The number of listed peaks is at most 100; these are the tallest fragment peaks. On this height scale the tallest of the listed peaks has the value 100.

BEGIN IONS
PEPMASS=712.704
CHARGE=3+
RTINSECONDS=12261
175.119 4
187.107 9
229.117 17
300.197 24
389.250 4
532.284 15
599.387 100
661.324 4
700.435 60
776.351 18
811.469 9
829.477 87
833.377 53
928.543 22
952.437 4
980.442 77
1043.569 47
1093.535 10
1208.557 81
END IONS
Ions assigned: 175.119 is y1, 389.250 is y3, 599.387 is y5, 300.197 is y5++, 700.435 is y6, 829.477 is y7, 928.543 is y8, 1043.569 is y9, 532.284 is b4, 661.324 is b5, 776.351 is b6, 833.377 is b7, 980.442 is b8, 1093.535 is b9, 1208.557 is b10, 811.469 is y7-H2O, 229.117 is internal-LD
Likeliest peptide: RFLDEN(+0.98)GFLDVETPILTR - 98%
Modifications: deamidation on N6; Matched intensity: 98%; Bond coverage: 12 of 17; Protein: Aspartate--tRNA(Asp/Asn) ligase (aspS, Q88NJ4); Position in protein: 153-170; Measured neutral mass: 2135.090 Da; Residues whose order the peaks leave open: R1-D4, P14-I15, L16-T17

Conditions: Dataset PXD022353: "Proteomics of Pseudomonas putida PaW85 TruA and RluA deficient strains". Sample species: Pseudomonas putida KT2440. The sample: strain: PaW85 (KT2440 isogenic); material: whole cells; genotype: rluA deletion; medium: M9 glucose + casamino acids; time: mid-log phase. Digestion protease: trypsin. Instrument: LTQ Orbitrap XL.